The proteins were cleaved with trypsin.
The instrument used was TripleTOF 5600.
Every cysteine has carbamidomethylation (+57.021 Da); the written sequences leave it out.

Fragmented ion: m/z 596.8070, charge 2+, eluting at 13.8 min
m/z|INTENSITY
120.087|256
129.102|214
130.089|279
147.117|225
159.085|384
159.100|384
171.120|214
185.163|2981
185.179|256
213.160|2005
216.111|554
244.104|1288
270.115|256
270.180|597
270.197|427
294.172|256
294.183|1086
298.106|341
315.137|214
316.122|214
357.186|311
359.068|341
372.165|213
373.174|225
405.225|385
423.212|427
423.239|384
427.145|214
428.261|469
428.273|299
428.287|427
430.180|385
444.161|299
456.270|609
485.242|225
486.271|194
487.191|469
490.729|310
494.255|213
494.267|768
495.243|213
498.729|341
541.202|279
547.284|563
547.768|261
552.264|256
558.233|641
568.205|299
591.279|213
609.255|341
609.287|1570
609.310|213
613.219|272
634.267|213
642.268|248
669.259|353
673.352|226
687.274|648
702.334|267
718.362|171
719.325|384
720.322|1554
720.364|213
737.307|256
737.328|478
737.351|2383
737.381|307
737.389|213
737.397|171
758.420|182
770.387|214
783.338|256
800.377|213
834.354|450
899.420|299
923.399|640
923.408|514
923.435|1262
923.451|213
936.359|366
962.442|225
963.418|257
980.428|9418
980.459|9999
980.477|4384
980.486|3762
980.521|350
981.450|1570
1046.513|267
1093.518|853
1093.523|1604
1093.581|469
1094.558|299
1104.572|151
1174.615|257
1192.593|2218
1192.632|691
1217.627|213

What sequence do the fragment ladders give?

The precursor, m/z 596.8070 with charge state 2+, has neutral mass 1191.599 Da.

Stepping through the y ions from the C-terminus, beginning from water plus a proton (19.018):
y2 294.183: +275.165 = a gap that could be F + K
y4 494.255: +200.072 = a gap that could be A + E
y5 609.287: +115.032 = D
y6 737.351: +128.064 = Q
y7 923.435: +186.084 = W
y8 980.459: +57.024 = G
y9 1093.523: +113.064 = L/I
End of the y ladder to MH+: 99.08 = V

Starting from a proton (1.007), the b series reads from the N-terminus:
b2 213.160: +212.153 = a gap that could be L/I + V
b3 270.180: +57.020 = G
b4 456.270: +186.090 = W
b ion 770.387: +314.117 = residues left unassigned
b ion 899.420: +129.033 = E
Step from the last b ion to MH+ less water: 275.18 = a gap that could be F + K

Given the precursor mass, the b ion at 770.387 and the y ion at 494.255 break bonds that are 71.03 apart: A

What the steps support is VLGWQDAE[275.165 Da]; they leave the rest open. Any L could be I.

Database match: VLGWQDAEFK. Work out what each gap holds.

275.165 Da is FK, whose residues add up to 275.163.
Calculated mass 1191.592 Da; observed 1191.599 Da.

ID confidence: 99%
Fragment matches:
980.46: y(8)
185.16: a(2)
737.35: y(6)
213.16: b(2)
1093.52: y(9)
609.29: y(5)
720.32: y(6)-NH3
923.44: y(7)
294.18: y(2)
456.27: b(4)
270.18: b(3)
719.33: y(6)-H2O
490.73: y(8) 2+
899.42: b(8)
130.09: y(1)-NH3
1046.51: b(9)
963.42: y(8)-NH3
962.44: y(8)-H2O
129.10: y(1)-H2O
770.39: b(7)
372.17: GWQ internal
494.26: y(4)
591.28: y(5)-H2O